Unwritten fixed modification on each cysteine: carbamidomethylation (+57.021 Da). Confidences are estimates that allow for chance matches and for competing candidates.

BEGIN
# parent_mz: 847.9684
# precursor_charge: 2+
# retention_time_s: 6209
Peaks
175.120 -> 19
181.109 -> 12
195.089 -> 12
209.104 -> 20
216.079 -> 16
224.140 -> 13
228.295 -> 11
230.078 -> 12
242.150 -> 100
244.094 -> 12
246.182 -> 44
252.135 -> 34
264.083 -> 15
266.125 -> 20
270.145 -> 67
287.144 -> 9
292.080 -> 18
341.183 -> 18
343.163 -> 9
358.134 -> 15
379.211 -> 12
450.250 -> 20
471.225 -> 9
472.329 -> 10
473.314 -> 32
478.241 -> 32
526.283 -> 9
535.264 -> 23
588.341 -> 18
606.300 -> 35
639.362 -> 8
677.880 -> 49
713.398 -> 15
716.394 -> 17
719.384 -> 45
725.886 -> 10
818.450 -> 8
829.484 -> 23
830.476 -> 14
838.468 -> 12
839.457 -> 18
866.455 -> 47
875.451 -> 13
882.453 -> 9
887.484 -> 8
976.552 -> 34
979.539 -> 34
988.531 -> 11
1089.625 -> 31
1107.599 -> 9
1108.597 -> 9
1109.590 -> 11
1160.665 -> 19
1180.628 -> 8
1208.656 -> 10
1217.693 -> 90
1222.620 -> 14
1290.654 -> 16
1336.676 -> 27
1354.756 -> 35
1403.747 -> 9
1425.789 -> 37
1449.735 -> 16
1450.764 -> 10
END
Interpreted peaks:
246.182 y2
473.314 y4
588.341 y5
716.394 y6
829.484 y7
976.552 y8
1089.625 y9
1160.665 y10
1217.693 y11
1354.756 y12
677.880 y12++
1425.789 y13
713.398 y13++
270.145 b2
341.183 b3
478.241 b4
535.264 b5
606.300 b6
719.384 b7
866.455 b8
979.539 b9
1107.599 b10
1222.620 b11
1336.676 b12
1449.735 b13
252.135 b2-H2O
242.150 a2
450.250 a4
839.457 precursor-NH3++
181.109 internal AH-CO
195.089 internal HG
209.104 internal AH
230.078 internal DN
244.094 internal QD
266.125 internal AHG
343.163 internal DNL
379.211 internal IAHG
471.225 internal LQDN
1108.597 b10 isotope
Best match: (ac)-NIAHGALFLQDNLVK [likely]

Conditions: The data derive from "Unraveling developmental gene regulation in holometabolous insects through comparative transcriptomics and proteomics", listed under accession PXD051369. The sample was obtained from Bombyx mori. Peptides were produced with trypsin as the protease. Fragment spectra were generated by HCD and measured on Orbitrap Exploris 480.